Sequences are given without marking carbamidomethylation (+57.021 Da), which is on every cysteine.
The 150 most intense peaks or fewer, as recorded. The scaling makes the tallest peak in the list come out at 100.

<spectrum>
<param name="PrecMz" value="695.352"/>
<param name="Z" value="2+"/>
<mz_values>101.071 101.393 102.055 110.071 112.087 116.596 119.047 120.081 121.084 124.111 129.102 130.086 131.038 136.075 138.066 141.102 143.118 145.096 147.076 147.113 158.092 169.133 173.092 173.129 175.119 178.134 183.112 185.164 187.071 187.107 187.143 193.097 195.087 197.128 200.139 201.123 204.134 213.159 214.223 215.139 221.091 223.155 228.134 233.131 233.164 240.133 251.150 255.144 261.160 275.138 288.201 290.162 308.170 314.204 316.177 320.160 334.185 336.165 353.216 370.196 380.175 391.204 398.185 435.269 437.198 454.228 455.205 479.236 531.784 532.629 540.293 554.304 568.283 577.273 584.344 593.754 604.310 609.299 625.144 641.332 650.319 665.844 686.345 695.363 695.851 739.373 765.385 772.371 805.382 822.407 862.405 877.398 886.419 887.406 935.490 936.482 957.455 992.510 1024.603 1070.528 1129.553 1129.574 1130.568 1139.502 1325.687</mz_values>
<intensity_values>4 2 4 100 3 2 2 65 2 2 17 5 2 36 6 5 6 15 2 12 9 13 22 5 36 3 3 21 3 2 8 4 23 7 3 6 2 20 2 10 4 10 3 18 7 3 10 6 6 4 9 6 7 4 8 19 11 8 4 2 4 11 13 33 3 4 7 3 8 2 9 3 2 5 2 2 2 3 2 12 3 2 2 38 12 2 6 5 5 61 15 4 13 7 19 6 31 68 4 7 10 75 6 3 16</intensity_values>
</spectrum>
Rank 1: no reliable match
Observed mass: 1388.689 Da

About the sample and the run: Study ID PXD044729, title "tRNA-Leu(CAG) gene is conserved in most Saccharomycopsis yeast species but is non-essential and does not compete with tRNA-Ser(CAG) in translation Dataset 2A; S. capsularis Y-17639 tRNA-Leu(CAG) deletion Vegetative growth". Species of origin: Saccharomycopsis capsularis. Experimental condition: strain: NRRL Y-17639; genotype: tRNA-Leu(CAG) deletion; material: cells; medium: YPD agar; time: 3 days vegetative growth. Proteolysis was carried out with trypsin. Acquisition was done on Q Exactive. Where isotope peaks gave a fragment's charge, it was converted to its singly charged m/z.